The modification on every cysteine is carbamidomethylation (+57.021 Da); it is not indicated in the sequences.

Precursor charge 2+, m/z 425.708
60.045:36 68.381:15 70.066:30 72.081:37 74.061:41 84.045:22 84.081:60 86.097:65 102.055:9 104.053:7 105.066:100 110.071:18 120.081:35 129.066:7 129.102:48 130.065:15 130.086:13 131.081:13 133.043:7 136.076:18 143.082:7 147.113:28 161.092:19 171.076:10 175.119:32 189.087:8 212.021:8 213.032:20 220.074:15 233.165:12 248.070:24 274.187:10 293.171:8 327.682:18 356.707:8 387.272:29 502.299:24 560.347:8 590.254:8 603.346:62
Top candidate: SCTDLVR (prob. 99%)
Calculated monoisotopic mass: 849.4015 Da | Share of listed intensity explained: 41% | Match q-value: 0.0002
Interpreted peaks: 86.097: L/I immonium | 603.346: y5 | 74.061: T immonium | 72.081: V immonium | 60.045: a1 | 175.119: y1 | 387.272: y3 | 248.070: b2 | 502.299: y4 | 220.074: a2 | 274.187: y2 | 293.171: y5-H2O^2+ | 133.043: C(cam) immonium

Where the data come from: Organism(s): Arabidopsis thaliana. Enzymatic digestion was performed using trypsin.